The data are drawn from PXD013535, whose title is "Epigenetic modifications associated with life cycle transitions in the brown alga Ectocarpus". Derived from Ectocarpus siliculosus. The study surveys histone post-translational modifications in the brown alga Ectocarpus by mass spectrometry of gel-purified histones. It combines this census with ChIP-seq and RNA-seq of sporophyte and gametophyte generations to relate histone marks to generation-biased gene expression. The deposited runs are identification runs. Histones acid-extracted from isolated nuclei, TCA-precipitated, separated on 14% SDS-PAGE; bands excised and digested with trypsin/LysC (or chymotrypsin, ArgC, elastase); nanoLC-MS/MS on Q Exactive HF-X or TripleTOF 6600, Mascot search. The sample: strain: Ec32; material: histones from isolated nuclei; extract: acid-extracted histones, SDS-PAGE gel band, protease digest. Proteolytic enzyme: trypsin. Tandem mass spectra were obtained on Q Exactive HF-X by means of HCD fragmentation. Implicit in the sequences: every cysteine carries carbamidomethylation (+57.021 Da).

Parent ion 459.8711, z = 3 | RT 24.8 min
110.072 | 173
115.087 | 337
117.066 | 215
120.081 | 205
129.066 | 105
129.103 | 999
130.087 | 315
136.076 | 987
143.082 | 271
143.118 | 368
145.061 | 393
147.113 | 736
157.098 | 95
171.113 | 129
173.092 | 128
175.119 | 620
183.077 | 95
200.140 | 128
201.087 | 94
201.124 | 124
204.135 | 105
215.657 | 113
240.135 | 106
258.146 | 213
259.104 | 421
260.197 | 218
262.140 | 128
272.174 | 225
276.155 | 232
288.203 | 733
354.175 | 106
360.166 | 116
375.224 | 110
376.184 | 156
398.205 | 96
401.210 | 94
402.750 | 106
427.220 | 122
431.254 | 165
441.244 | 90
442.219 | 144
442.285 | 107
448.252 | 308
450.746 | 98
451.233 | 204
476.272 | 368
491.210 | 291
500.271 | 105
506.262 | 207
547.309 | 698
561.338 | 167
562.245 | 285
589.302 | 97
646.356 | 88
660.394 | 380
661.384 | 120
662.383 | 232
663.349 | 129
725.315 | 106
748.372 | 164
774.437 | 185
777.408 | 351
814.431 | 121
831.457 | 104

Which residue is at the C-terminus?
K (lysine).

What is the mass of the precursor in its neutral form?
That works out to 1376.591 Da: (m/z − 1.00728) × 3.

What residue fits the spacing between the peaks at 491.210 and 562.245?
The gap is 71.035, which matches alanine (A), residue mass 71.037.

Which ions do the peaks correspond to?
147.11 is y1 +K, 262.14 is y2 +D, 376.18 is y3 +N, 491.21 is y4 +D, 562.25 is y5 +A, 725.32 is y6 +Y, 506.26 is b4, 129.10 is y1-H2O, 130.09 is y1-NH3, 589.30 is b5-CH4SO, 136.08 is immonium Y

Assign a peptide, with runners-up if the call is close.
KYVDM[Oxidation]YADNDK
ID confidence: secure, 99%
Alternative assignments: -
Another precursor seems to contribute: SGNLATVEK (2+), giving 145.06 is b2, 259.10 is b3, 276.16 is y2, 375.22 is y3, 476.27 is y4, 547.31 is y5, 660.39 is y6, 774.44 is y7, 831.46 is y8